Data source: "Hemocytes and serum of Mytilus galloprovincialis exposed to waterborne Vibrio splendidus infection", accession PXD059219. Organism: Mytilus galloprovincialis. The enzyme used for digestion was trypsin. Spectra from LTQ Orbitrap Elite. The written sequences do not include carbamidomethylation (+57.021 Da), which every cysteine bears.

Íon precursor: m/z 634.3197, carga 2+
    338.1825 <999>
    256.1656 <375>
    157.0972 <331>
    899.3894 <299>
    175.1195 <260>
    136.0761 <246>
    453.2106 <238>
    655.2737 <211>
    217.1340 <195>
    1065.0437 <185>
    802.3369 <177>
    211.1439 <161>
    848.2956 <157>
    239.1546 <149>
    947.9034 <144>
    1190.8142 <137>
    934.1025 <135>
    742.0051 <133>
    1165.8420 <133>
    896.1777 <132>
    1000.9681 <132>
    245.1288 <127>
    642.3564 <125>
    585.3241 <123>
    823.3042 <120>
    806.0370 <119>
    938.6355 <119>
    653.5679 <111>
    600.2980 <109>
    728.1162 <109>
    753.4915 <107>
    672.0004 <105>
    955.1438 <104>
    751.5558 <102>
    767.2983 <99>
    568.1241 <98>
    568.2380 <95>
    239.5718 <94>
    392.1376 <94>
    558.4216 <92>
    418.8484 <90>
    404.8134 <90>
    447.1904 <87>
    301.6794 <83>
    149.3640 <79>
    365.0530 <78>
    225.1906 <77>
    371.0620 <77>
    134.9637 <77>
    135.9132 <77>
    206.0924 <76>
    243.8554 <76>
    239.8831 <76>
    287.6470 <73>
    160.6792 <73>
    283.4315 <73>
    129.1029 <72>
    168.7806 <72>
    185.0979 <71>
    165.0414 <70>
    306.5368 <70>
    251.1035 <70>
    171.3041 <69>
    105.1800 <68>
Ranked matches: {"VGVIPFSN[+0.9840]DYR": 0.99}
Mods: deamidation on N8 | Molecular formula: C58H86N14O18 | Bonds covered: 9 of 10 | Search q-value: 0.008 | From protein: VWFA domain-containing protein (MGAL_10B006511, A0A8B6CSF4) | Protein positions: 605-615 | Order not shown by the fragments: V1-G2
Fragment annotation: a2+ (129.10), Y immonium (136.08), b2+ (157.10), y1+ (175.12), b3+ (256.17), y2+ (338.18), internal PFSN[+0.9840] (447.19), y3+ (453.21), y4+ (568.24), y5+ (655.27), y6+ (802.34), y7+ (899.39)